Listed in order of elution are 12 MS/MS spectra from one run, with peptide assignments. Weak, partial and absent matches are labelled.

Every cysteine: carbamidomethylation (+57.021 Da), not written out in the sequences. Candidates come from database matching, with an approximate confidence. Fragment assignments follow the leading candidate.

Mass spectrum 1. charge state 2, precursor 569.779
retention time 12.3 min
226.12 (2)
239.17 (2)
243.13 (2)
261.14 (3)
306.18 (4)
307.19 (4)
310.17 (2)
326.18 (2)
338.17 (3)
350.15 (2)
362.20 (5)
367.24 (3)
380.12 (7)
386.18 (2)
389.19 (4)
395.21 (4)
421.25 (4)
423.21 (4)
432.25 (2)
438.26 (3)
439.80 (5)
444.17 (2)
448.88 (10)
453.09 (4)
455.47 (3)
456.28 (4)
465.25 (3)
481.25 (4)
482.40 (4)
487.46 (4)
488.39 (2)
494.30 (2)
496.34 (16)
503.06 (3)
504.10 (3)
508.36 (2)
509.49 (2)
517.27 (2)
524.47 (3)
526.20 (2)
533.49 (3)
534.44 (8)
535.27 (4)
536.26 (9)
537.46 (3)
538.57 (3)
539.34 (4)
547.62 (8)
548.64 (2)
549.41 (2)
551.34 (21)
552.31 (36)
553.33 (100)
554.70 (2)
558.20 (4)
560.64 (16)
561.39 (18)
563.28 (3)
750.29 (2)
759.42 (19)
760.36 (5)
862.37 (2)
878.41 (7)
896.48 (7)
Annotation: y7 at 759.42, p-H2O(2+) at 560.64, b9(2+) at 496.34, y8(2+) at 448.88, y8 at 896.48, b3-H2O at 362.20, y7+i at 760.36, y3 at 389.19, y2 at 261.14, b7 at 750.29
Match: NQHPASDKIE [secure]
Protein's organism: Homo sapiens | Termini: one end was not made by the enzyme | Order not fixed by the main ion series: N1-Q2, P4-D7

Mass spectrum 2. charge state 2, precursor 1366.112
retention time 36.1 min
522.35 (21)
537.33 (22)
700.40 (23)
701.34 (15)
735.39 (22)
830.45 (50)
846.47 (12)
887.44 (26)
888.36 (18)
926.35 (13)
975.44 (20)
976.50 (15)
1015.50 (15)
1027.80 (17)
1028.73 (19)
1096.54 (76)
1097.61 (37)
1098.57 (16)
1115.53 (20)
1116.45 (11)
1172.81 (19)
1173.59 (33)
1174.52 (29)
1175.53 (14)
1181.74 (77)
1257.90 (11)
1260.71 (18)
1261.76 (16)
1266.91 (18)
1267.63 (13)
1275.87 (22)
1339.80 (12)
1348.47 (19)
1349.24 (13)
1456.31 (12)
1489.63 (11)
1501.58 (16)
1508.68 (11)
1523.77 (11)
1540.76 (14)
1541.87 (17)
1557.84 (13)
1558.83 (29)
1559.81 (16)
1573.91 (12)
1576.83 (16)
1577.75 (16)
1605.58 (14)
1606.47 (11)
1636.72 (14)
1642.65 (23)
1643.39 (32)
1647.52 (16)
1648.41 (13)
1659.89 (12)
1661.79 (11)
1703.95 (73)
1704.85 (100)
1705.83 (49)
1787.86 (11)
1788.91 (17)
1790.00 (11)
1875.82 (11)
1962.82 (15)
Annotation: b22(2+) at 1181.74, y15 at 1703.95, b16(2+) at 830.45, y10 at 1173.59, b15 at 1558.83, y10+i at 1174.52, y6 at 700.40, b24(2+) at 1275.87, b11 at 1115.53, b10 at 1028.73, b15-NH3 at 1541.87, b17 at 1788.91, b15+i at 1559.81, y18 at 1962.82, b15-H2O at 1540.76, b16 at 1659.89, b11+i at 1116.45, y17 at 1875.82, b17+i at 1790.00
Match: KVDNALQSGN[Deamidated]SQESVTEQDSKDSTY [favoured]

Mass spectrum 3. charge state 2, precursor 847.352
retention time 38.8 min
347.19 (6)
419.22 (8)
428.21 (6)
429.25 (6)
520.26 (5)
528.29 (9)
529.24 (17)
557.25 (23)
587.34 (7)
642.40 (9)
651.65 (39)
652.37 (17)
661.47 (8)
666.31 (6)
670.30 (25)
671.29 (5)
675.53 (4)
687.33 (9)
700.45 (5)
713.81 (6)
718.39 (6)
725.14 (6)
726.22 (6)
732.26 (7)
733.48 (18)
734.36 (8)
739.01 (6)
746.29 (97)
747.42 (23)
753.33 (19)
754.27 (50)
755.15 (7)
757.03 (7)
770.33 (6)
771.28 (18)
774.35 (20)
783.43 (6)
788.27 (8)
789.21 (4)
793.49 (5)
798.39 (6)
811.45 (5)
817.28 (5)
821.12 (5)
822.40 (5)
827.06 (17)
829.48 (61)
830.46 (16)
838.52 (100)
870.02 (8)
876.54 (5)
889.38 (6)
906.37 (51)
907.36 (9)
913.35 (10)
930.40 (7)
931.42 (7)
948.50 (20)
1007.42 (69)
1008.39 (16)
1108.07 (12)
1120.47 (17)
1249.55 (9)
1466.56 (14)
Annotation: p-H2O(2+) at 838.52, y6 at 746.29, y8 at 1007.42, y7 at 906.37, b6-NH3 at 670.30, y6+i at 747.42, b5-NH3 at 557.25, b8 at 948.50, y13-H2O(2+) at 774.35, b7-NH3 at 771.28, y9 at 1120.47, y8+i at 1008.39, y12 at 1466.56, y7+i at 907.36, y10 at 1249.55, b6 at 687.33, b7 at 788.27, b8-NH3 at 931.42, b8-H2O at 930.40, y13(2+) at 783.43, b4-NH3 at 428.21, y7-NH3 at 889.38, b7-H2O at 770.33, b6-NH3+i at 671.29, y4 at 520.26, b7+i at 789.21
Match: QVGCEITCPENSHY [secure]
Protein's organism: Homo sapiens | Termini: one end was not made by the enzyme | Order not fixed by the main ion series: G3-C4, P9-E10, N11-Y14

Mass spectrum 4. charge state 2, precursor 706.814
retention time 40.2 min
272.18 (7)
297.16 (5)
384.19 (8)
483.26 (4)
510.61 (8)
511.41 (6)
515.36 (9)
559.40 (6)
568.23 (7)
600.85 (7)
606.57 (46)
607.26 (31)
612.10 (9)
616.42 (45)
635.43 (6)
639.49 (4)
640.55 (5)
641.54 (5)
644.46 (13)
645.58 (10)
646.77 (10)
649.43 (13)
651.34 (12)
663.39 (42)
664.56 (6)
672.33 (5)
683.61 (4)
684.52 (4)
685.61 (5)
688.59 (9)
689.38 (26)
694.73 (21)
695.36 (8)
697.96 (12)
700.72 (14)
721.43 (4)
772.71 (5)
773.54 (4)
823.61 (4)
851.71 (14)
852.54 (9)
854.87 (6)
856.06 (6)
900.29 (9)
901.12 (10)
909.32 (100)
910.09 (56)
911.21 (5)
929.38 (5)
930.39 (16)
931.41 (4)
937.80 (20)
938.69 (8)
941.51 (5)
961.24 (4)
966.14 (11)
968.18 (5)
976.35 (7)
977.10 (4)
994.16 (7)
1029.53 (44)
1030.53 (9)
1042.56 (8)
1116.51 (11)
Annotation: b11(2+) at 616.42, b9 at 1029.53, b8 at 930.39, p-H2O(2+) at 697.96, b10 at 1116.51, b9+i at 1030.53, b9(2+) at 515.36, y5 at 612.10, y3 at 384.19, b6 at 672.33, y2 at 297.16, y4 at 483.26, b8+i at 931.41
Match: TGELDREEVSN[Deamidated]Y [secure]
Protein's organism: Homo sapiens | Order not fixed by the main ion series: T1-R6

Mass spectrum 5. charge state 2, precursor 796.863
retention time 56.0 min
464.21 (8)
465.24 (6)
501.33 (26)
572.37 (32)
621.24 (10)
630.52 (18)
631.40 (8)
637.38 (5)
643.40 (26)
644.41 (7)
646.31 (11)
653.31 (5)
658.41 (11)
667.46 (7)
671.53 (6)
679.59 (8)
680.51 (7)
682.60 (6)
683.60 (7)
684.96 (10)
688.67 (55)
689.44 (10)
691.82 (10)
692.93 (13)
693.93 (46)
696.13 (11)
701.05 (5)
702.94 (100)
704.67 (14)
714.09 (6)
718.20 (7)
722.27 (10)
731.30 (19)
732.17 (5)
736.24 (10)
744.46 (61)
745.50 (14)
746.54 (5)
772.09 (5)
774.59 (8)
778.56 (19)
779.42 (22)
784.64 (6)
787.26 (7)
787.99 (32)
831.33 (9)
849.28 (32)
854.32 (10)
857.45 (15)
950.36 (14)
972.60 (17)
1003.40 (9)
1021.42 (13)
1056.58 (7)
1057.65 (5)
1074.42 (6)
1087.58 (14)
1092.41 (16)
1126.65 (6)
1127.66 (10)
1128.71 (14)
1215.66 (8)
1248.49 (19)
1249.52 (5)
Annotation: b13(2+) at 702.94, y8 at 744.46, y13(2+) at 688.67, p-H2O(2+) at 787.99, y6 at 572.37, b7 at 849.28, y7 at 643.40, y5 at 501.33, b11 at 1248.49, b14(2+) at 731.30, y10 at 972.60, b10 at 1092.41, y9 at 857.45, y8+i at 745.50, b8 at 950.36, y11 at 1087.58, b9 at 1021.42, b5 at 621.24, b6 at 736.24, b7-H2O at 831.33, b9-H2O at 1003.40, y12 at 1215.66, b6-H2O at 718.20, y7+i at 644.41, b10-H2O at 1074.42, b11+i at 1249.52, b12(2+) at 653.31
Match: GCCQDN[Deamidated]ITAARGVGL [secure]
Protein's organism: Homo sapiens | Order not fixed by the main ion series: G1-C2

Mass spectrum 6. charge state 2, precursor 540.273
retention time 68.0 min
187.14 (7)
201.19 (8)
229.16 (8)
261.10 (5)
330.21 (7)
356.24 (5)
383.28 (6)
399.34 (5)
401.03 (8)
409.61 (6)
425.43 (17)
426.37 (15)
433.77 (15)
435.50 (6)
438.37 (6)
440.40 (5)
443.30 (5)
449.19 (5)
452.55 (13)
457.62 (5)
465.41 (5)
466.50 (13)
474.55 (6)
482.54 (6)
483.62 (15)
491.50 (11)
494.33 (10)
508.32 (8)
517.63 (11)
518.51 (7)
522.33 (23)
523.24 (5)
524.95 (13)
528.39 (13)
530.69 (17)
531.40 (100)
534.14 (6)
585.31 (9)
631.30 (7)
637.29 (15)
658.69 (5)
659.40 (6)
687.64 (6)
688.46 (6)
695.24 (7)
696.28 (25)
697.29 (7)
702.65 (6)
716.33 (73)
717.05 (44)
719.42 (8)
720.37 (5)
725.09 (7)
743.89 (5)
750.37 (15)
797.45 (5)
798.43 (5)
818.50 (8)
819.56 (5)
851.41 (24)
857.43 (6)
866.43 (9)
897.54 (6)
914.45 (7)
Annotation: p-H2O(2+) at 531.40, y7 at 851.41, y5 at 637.29, y6 at 750.37, y4 at 508.32, a2 at 201.19, b2 at 229.16, b3 at 330.21, b8 at 914.45, b8-NH3 at 897.54, b7 at 857.43, b4 at 443.30
Match: DLTLEREGF [secure]
Protein's organism: Homo sapiens | Termini: one end was not made by the enzyme | Order not fixed by the main ion series: D1-L2, R6-E7

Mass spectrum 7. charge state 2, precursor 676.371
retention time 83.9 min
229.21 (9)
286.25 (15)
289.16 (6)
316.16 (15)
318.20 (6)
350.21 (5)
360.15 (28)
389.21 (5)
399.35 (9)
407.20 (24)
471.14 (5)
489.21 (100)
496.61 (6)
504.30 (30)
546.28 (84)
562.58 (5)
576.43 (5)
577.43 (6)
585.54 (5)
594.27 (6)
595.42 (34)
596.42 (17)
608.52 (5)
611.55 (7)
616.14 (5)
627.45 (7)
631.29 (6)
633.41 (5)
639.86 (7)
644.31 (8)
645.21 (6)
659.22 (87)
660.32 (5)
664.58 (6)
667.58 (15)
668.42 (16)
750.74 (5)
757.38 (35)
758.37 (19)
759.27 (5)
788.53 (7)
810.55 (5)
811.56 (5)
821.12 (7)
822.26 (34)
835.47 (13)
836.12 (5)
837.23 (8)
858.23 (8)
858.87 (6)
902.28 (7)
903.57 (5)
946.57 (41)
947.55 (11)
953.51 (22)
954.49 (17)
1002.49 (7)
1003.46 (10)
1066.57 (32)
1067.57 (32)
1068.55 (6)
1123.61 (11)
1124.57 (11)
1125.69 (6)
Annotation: b7 at 757.38, y6 at 595.42, b10 at 1066.57, b9 at 953.51, b7+i at 758.37, y6+i at 596.42, b9+i at 954.49, y3 at 286.25, p-H2O(2+) at 667.58, b11 at 1123.61, y4 at 399.35, y2 at 229.21, b6 at 644.31, y6-H2O at 577.43, b5-NH3 at 471.14
Match: SGDNNRIPVIGPL [probable]
Protein's organism: Homo sapiens | Termini: one end was not made by the enzyme | Order not fixed by the main ion series: S1-R6, P8-V9, P12-L13

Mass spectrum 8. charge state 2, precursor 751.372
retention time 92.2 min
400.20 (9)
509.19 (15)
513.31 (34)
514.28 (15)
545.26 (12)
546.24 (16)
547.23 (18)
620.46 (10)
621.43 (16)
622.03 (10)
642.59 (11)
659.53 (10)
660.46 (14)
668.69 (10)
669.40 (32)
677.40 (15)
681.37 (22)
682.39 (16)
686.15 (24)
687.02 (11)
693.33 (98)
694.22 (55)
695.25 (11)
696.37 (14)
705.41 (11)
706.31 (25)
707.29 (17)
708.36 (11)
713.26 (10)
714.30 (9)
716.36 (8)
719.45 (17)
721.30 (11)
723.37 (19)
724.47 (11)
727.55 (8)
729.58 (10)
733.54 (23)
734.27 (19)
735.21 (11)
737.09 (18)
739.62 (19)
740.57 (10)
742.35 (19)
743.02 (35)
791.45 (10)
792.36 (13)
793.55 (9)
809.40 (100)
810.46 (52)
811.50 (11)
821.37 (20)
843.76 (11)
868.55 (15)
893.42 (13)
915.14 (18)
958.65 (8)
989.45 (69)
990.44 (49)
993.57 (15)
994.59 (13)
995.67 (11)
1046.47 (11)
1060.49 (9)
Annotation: b8 at 809.40, y6 at 693.33, y9 at 989.45, y6+i at 694.22, b8+i at 810.46, y9+i at 990.44, b5 at 513.31, b7 at 681.37, y7 at 821.37, p-H2O(2+) at 742.35, y4 at 509.19, b10 at 993.57, b5+i at 514.28, b8-H2O at 791.45, y10 at 1060.49
Match: ILSQAPAQPSPDMF [probable]
Protein's organism: Homo sapiens | Termini: one end was not made by the enzyme | Order not fixed by the main ion series: I1-Q4, P6-A7, P9-S10, P11-F14

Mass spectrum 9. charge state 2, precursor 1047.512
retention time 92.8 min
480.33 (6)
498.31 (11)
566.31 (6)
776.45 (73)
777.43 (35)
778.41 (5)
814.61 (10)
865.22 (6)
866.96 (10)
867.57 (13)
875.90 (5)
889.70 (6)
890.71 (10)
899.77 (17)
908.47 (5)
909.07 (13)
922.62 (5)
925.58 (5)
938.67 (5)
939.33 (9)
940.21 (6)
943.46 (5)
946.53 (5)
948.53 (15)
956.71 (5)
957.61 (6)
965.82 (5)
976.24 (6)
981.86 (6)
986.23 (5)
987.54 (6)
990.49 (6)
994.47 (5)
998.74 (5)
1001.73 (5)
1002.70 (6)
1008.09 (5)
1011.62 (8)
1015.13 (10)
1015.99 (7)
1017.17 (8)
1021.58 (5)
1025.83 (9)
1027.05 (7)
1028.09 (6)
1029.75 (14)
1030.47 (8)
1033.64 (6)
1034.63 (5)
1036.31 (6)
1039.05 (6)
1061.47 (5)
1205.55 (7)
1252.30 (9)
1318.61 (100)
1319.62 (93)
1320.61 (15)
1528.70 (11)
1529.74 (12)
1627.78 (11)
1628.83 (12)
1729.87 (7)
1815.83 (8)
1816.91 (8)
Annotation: y12 or b13 at 1318.61, y7 at 776.45, y7+i at 777.43, b15+i at 1529.74, b16+i at 1628.83, b16 at 1627.78, b15 at 1528.70, b16(2+) at 814.61, b18 at 1815.83, b18+i at 1816.91, y16-H2O at 1729.87, b12 at 1205.55, y10 at 1033.64, y5 at 566.31, y9 at 946.53, b10 at 1061.47
Match: SGSDMVQAERSGIPIVTSPY [secure]
Protein's organism: Homo sapiens | Termini: one end was not made by the enzyme | Order not fixed by the main ion series: S1-R10, P14-I15, T17-S18, P19-Y20

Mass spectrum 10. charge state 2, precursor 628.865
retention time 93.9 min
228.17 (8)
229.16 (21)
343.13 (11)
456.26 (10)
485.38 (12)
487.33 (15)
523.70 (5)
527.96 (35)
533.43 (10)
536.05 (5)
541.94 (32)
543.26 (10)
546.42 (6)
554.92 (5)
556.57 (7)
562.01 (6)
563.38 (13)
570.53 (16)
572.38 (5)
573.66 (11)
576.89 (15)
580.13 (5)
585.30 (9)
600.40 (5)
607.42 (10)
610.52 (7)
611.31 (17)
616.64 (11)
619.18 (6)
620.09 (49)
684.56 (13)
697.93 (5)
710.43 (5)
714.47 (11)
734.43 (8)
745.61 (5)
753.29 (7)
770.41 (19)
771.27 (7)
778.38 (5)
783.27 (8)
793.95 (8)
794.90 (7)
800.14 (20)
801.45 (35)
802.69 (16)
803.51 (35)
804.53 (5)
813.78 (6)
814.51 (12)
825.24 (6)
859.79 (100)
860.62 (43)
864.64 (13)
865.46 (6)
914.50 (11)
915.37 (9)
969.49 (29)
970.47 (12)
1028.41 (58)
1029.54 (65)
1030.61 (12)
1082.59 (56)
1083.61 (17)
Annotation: y10 at 1029.54, b10 at 1082.59, p-H2O(2+) at 620.09, y8 at 801.45, b10(2+) at 541.94, b9 at 969.49, b7 at 770.41, b10+i at 1083.61, b11(2+) at 570.53, y5 at 487.33, b9(2+) at 485.38, y10+i at 1030.61, b9+i at 970.47, b3 at 343.13, y9 at 914.50, y7 at 714.47, b5 at 543.26, b4 at 456.26, b2 at 228.17, b7-NH3 at 753.29, b7+i at 771.27, y6 at 600.40
Match: NIDISNIKAIGV [secure]
Protein's organism: Homo sapiens | Termini: one end was not made by the enzyme | Order not fixed by the main ion series: N1-I2, K8-A9

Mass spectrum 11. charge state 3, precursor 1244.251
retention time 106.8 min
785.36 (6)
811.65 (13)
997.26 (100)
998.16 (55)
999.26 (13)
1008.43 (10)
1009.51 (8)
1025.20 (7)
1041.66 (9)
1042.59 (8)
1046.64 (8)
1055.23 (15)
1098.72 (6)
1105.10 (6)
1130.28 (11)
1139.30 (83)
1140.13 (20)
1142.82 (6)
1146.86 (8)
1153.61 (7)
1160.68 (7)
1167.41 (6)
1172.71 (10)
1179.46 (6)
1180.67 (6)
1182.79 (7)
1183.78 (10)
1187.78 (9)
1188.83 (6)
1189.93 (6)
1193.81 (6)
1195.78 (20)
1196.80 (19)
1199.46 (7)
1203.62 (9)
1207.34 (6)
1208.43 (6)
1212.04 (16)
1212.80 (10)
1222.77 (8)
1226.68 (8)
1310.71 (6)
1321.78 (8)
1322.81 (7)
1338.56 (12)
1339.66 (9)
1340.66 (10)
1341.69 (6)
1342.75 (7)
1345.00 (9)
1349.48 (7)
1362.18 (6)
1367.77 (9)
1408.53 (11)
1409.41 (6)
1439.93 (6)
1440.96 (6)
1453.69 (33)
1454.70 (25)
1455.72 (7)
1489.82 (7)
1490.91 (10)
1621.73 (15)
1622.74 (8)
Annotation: y21(2+) at 1139.30, b14 at 1453.69, b14+i at 1454.70, y22(2+) at 1195.78, b21(2+) at 1055.23, y14 at 1621.73, y14(2+) at 811.65, y11 at 1338.56, b13 at 1340.66, b24-H2O(2+) at 1187.78, y11+i at 1339.66, y14+i at 1622.74, y9 at 1153.61, b13+i at 1341.69
Match: VTHPGYDTGNGIQLPGTSGQQPSVGQQM[Oxidation]IFEEHGF as its M+1 isotope [probable]
Protein's organism: Homo sapiens | Order not fixed by the main ion series: V1-Q13, P15-Q21, P22-V24, G25-Q26, Q27-F35

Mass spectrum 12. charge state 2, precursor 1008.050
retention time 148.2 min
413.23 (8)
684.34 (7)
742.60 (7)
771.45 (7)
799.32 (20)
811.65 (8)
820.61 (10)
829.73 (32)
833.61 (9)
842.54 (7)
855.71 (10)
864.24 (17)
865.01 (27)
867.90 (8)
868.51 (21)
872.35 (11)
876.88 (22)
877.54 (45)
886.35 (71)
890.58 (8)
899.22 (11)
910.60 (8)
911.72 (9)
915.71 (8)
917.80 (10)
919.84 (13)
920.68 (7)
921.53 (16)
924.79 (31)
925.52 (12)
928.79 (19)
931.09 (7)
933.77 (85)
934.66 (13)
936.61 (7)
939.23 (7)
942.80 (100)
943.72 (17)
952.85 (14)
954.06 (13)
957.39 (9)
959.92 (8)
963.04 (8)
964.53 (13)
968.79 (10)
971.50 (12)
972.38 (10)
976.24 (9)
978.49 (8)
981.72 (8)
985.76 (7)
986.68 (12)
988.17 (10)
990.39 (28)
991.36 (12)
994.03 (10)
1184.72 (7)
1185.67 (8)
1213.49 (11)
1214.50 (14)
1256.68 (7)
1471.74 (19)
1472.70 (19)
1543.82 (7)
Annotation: b19(2+) at 942.80, b18(2+) at 886.35, y8 or b17(2+) at 829.73, b15 at 1471.74, b15+i at 1472.70, y19(2+) at 964.53, b10 at 971.50, y9 at 957.39, y8-H2O at 811.65, b8 at 771.45, b9 at 842.54
Match: SSLPGLDTAESKATIADLIL [secure]
Protein's organism: Homo sapiens | Termini: one end was not made by the enzyme | Order not fixed by the main ion series: S2-T8, K12-I15, A16-L18

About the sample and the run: Sample from Homo sapiens. The protease here was chymotrypsin. The spectra were recorded with CID fragmentation. Fragment masses are of low resolution, good to about 0.5 m/z.